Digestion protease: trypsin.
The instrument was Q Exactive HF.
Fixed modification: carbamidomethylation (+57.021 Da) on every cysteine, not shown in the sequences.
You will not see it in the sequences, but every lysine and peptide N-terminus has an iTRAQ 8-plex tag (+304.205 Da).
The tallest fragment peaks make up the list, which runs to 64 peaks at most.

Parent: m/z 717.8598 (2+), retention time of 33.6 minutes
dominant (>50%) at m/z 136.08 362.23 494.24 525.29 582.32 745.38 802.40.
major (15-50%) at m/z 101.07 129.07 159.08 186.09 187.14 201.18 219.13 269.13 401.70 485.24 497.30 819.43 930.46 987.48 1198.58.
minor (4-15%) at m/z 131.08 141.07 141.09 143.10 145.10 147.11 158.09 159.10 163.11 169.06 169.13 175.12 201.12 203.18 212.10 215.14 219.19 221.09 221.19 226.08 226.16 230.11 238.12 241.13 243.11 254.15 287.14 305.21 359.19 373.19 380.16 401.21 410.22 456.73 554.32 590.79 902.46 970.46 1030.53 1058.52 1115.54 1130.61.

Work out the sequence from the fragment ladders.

The precursor at m/z 717.8598 with charge 2+ has a neutral mass of 1433.705 Da.

b ladder, read from the N-terminal end, beginning with a proton (1.007):
b1 362.23: +361.22 = G with the terminal +304.21
b2 525.29: +163.06 = Y
b3 582.32: +57.03 = G
b4 745.38: +163.06 = Y
b5 802.40: +57.02 = G
b6 930.46: +128.06 = Q
b7 987.48: +57.02 = G
b8 1058.52: +71.04 = A
b9 1115.54: +57.02 = G
MH+ less water exceeds the last b ion by 301.16, corresponding to an unassigned stretch

Combined: GYGYGQGAG{301.16}. These steps give only the mass of each gap.

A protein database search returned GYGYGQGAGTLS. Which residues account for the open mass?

301.16: TLS, 301.164 by calculation
Whole peptide: calculated 1433.709 Da, measured 1433.705.

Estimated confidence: 0.99
Peak assignments: 101.07 (immonium Q) | 129.07 (int(GA)) | 131.08 (int(GT-CO)) | 136.08 (immonium Y) | 141.07 (int(GT-H2O)) | 158.09 (int(GQ-CO)) | 159.08 (int(GT)) | 186.09 (int(GQ)) | 187.14 (int(TL-CO)) | 201.12 (y2-H2O) | 212.10 (int(AGT-H2O)) | 215.14 (int(TL)) | 219.13 (y2) | 221.09 (int(YG)) | 230.11 (int(AGT)) | 243.11 (int(GQG)) | 305.21 (intact tag) | 359.19 (y4-H2O) | 362.23 (b1) | 497.30 (a2) | 525.29 (b2) | 554.32 (a3) | 582.32 (b3) | 745.38 (b4) | 802.40 (b5) | 902.46 (a6) | 930.46 (b6) | 970.46 (b7-NH3) | 987.48 (b7) | 1058.52 (b8) | 1115.54 (b9) | 1198.58 (b10-H2O)